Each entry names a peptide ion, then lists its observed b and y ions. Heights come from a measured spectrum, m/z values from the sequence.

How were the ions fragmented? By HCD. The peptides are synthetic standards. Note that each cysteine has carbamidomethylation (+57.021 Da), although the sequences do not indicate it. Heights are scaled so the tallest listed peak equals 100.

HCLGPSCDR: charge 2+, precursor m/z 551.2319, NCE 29
175.119 20 y1
298.097 75 b2
411.181 12 b3
468.202 6 b4
482.702 10 y8++
634.261 23 y5
691.283 74 y6
804.367 100 y7
927.345 9 b8
964.398 80 y8

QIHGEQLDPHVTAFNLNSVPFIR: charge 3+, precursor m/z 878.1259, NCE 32
175.119 21 y1
242.150 11 b2
379.209 23 b3
436.230 6 b4
532.324 66 y4
565.273 14 b5
578.281 17 b10++
627.815 9 b11++
631.393 12 y5
718.425 19 y6
806.416 6 b7
807.941 17 y14++
832.468 39 y7
856.468 66 y15++
921.442 59 b8
945.552 31 y8
1001.492 10 b18++
1018.495 6 b9
1059.595 43 y9
1127.584 12 y20++
1196.114 15 y21++
1206.663 64 y10
1277.700 34 y11
1378.748 100 y12
1477.816 35 y13
1711.928 6 y15

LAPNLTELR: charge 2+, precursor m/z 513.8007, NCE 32
175.119 3 y1
185.128 8 b2
259.650 1 y4++
282.181 1 b3
288.203 12 y2
316.192 1 y5++
373.214 1 y6++
396.224 1 b4
417.246 8 y3
421.740 100 y7++
457.259 3 y8++
518.293 22 y4
631.377 26 y5
745.420 31 y6
842.473 34 y7
913.510 2 y8

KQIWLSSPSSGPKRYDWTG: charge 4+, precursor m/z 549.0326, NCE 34
177.087 13 y2
257.161 8 b2
278.666 13 b4++
309.156 1 y7+++
335.208 2 b5++
363.166 5 y3
370.245 23 b3
378.724 3 b6++
422.240 2 b7++
450.886 13 y12+++
511.756 2 y8++
518.291 1 b14+++
540.267 4 y9++
556.324 59 b4
583.783 9 y10++
627.299 15 y11++
646.323 1 y17+++
669.408 15 b5
675.826 100 y12++
719.341 28 y13++
756.440 3 b6
762.857 46 y14++
819.400 4 y15++
843.472 2 b7
1022.505 3 y8
1079.527 4 y9
1166.559 3 y10
1253.591 2 y11

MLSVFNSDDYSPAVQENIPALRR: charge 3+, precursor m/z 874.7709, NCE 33
175.119 23 y1
245.132 44 b2
306.701 4 y5++
332.164 32 b3
431.232 5 b4
598.349 7 y10++
612.394 8 y5
682.394 43 y12++
725.910 21 y13++
807.442 89 y14++
839.521 4 y7
864.955 56 y15++
922.469 27 y16++
965.984 52 y17++
1023.006 70 y18++
1096.540 100 y19++
1146.074 25 y20++
1189.590 52 y21++

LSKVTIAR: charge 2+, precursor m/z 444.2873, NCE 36
175.119 22 y1
201.123 7 b2
246.156 6 y2
329.218 2 b3
344.229 6 y6++
359.240 9 y3
387.745 6 y7++
428.287 5 b4
460.288 84 y4
559.356 100 y5
687.451 24 y6
774.483 32 y7